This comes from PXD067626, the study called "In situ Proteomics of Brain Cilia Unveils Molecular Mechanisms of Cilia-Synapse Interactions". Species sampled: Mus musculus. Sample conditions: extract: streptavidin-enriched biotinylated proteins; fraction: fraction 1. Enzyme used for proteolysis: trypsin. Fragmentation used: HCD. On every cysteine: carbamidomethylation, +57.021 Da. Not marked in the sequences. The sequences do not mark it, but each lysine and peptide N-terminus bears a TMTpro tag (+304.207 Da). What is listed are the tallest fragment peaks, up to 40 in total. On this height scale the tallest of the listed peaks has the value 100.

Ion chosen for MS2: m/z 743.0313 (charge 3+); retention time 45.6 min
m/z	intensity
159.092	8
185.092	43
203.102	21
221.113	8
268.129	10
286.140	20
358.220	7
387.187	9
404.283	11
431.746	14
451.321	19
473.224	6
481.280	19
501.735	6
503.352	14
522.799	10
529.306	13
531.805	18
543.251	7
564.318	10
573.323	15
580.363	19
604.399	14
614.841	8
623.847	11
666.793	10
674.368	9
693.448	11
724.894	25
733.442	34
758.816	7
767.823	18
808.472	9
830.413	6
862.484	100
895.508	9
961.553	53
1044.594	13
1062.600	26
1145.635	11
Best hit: SHWDDGTNDSDLEK [99%]
PTMs: only the fixed ones
Theoretical neutral mass: 2226.0686 Da
Precursor mass error: +1.6 ppm
Bonds covered: 9 of 13
Species: Mus musculus
Neutral mass: 2226.072 Da
Fragment annotation:
imm. W 159.09
y1 451.32
b5++ 473.22
b6++ 501.74
b2 529.31
b7-H2O++ 543.25
y2 580.36
b9++ 666.79
y3 693.45
b11-H2O++ 758.82
b11++ 767.82
y4 808.47
b4 830.41
y5 895.51